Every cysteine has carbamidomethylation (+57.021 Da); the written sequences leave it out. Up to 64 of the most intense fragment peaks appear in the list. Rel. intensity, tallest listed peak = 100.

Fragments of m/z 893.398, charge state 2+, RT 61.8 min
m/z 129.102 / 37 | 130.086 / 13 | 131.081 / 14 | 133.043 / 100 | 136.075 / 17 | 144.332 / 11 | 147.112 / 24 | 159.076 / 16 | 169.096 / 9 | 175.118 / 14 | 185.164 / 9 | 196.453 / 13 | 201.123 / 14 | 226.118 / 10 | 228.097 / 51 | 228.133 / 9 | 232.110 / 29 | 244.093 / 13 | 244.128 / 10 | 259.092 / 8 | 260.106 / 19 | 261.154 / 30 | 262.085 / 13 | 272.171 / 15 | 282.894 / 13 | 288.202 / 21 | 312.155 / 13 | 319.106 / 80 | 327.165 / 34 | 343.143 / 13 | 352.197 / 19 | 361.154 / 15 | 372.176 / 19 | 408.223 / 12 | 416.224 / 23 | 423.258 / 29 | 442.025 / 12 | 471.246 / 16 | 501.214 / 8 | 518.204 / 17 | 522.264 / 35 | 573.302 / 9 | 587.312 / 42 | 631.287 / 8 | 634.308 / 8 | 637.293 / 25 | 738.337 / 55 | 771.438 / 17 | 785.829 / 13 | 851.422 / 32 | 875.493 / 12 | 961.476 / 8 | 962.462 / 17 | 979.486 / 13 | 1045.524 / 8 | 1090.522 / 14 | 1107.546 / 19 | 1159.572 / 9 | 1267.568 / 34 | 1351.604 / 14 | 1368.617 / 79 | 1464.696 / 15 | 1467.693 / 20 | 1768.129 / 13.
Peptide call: SACVTCQQITDNFNK
Estimated confidence: firm
Molecular formula: C72H116N22O27S2
Bonds covered: 13 of 14
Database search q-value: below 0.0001
Source protein: Cysteine-rich with EGF-like domains 2 (CRELD2, A0A671TPY7)
Location: 35-49
Protein's organism: Sparus aurata
Measured neutral mass: 1784.781 Da
Residues whose order the peaks leave open: S1-A2
Annotated peaks: y1 147.112 | y2 261.154 | y3 408.223 | y4 522.264 | y5 637.293 | y6 738.337 | y7 851.422 | y8 979.486 | y9 1107.546 | y10 1267.568 | y11 1368.617 | y12 1467.693 | b2 159.076 | b3 319.106 | y1-H2O 129.102 | y1-NH3 130.086 | y2-NH3 244.128 | y8-H2O 961.476 | y8-NH3 962.462 | y9-NH3 1090.522 | b5-H2O 501.214 | a2 131.081 | internal VT 201.123 | internal CV-CO 232.110 | internal CV 260.106 | internal TC 262.085 | internal CVT-H2O 343.143 | internal CVT 361.154 | internal TCQQ 518.204 | immonium C(cam) 133.043

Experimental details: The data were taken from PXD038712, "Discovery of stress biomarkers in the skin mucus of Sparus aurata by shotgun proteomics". Taxonomy: Sparus aurata. Experimental condition: material: skin mucus; treatment: hypoxia. Digestion enzyme: trypsin. Spectrometer: Q Exactive.